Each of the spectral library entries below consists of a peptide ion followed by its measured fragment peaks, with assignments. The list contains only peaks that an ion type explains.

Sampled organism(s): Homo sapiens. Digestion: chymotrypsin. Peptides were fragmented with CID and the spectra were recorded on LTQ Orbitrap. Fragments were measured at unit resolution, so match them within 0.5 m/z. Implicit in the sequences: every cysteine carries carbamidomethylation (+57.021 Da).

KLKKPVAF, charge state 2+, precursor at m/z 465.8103
166.03: 26 y(1)
225.13: 9 b(2)-NH3
237.04: 26 y(2)
242.16: 15 b(2)
347.82: 13 b(6)^2
370.32: 12 b(3)
383.50: 76 b(7)^2
433.22: 32 y(4)
498.40: 13 b(4)
561.42: 41 y(5)
562.32: 12 y(5) 13C
677.47: 17 b(6)-NH3
689.41: 100 y(6)
690.42: 32 y(6) 13C
694.45: 40 b(6)
695.52: 16 b(6) 13C
748.48: 11 b(7)-NH3
765.48: 15 b(7)
802.45: 87 y(7)
803.47: 40 y(7) 13C
Estimated confidence: 99%

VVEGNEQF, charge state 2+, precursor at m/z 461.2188
166.03: 37 y(1)
199.11: 15 b(2)
276.25: 7 y(2)-H2O
277.25: 7 y(2)-NH3
294.06: 6 y(2)
328.26: 15 b(3)
405.22: 7 y(3)-H2O
423.13: 13 y(3)
499.28: 25 b(5)
594.12: 10 y(5)
611.18: 8 b(6)-NH3
628.37: 17 b(6)
723.31: 16 y(6)
738.35: 11 b(7)-H2O
739.30: 39 b(7)-NH3
756.29: 100 b(7)
Estimated confidence: 99%

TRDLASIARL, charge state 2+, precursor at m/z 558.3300
373.08: 50 b(3)
486.41: 26 b(4)
492.66: 71 b(9)^2
630.43: 51 y(6)
644.26: 27 b(6)
743.45: 100 y(7)
744.58: 23 y(7) 13C
757.44: 50 b(7)
828.37: 47 b(8)
858.45: 70 y(8)
859.50: 26 y(8) 13C
Estimated confidence: 99%